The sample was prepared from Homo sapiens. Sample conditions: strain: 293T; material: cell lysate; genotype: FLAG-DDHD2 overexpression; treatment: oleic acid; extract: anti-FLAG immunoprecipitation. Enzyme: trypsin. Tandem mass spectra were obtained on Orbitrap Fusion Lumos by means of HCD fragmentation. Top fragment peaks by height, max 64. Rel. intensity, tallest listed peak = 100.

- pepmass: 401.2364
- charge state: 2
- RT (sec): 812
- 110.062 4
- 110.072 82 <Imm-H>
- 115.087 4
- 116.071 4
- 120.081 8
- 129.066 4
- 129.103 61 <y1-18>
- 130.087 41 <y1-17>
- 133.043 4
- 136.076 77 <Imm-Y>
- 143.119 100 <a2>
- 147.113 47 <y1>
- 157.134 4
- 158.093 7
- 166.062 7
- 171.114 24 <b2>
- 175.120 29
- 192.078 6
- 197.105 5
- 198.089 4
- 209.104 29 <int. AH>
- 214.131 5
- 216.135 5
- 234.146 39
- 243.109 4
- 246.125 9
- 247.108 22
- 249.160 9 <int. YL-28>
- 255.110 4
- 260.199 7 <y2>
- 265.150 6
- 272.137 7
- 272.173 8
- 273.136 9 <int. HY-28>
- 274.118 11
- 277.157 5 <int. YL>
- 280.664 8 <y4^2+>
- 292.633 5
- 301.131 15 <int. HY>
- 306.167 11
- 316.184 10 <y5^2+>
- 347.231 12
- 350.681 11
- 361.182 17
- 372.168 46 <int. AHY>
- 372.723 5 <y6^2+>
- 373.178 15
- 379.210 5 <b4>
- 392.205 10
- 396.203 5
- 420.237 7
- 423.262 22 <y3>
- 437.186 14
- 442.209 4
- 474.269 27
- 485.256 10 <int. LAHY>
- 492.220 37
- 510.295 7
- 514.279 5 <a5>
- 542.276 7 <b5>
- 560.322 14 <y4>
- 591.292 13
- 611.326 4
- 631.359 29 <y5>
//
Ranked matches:
* GLAHYLK [0.99]
Modifications: none
Protein: Transcription elongation factor A protein-like 4 (TCEAL4, Q96EI5)
Position in protein: 133-139
Protein's organism: Homo sapiens
Order taken from the database: none